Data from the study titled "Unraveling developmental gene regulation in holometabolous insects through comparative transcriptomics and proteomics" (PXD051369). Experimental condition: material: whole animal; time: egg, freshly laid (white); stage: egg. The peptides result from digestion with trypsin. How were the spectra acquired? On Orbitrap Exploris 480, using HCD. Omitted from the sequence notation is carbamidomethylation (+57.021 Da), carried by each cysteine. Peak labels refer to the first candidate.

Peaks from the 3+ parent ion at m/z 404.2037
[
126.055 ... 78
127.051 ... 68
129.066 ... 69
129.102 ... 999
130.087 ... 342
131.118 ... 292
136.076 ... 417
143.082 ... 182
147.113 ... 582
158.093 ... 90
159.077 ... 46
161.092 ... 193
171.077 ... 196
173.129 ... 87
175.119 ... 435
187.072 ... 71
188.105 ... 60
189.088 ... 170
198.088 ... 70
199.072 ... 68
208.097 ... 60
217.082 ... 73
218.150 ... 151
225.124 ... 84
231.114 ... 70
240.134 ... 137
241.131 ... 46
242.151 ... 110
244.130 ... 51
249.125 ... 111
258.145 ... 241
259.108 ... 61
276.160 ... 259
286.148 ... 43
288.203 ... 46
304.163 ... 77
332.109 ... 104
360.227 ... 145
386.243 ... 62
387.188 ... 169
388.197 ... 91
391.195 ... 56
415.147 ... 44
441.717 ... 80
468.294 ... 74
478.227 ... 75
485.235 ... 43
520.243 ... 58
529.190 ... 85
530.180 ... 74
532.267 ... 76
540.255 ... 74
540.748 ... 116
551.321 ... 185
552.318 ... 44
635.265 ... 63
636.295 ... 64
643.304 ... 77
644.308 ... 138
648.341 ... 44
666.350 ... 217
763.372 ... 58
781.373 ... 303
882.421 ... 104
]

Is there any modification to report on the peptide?
Negative.

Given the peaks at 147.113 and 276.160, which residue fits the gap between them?
The match is glutamate (E): gap 129.047, residue mass 129.043.

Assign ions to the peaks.
m/z 129.102: y1-H2O
m/z 147.113: y1
m/z 130.087: y1-NH3
m/z 781.373: y6
m/z 276.160: y2
m/z 258.145: y2-H2O
m/z 666.350: y5
m/z 551.321: y4
m/z 540.748: y9-NH3^2
m/z 242.151: b2
m/z 882.421: y7
m/z 332.109: int(TDD)
m/z 225.124: b2-NH3
m/z 441.717: y7^2
m/z 540.255: y9-H2O^2
m/z 386.243: y3-H2O
m/z 520.243: int(DFKE)
m/z 763.372: y6-H2O
m/z 391.195: y6^2
m/z 648.341: y5-H2O
m/z 485.235: y8^2

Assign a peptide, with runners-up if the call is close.
1. IQSTDDFKEK (0.99)

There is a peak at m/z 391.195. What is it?
mz=391.195; ion=y6^2; description=the last 6 residues (DDFKEK), charge 2+

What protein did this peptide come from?
Mitochondrial thioredoxin 2 (692981, Q2F5J9), residues 38 to 47.

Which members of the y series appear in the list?
y1, y2, y4, y5, y6, y7 and y8.

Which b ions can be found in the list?
b2.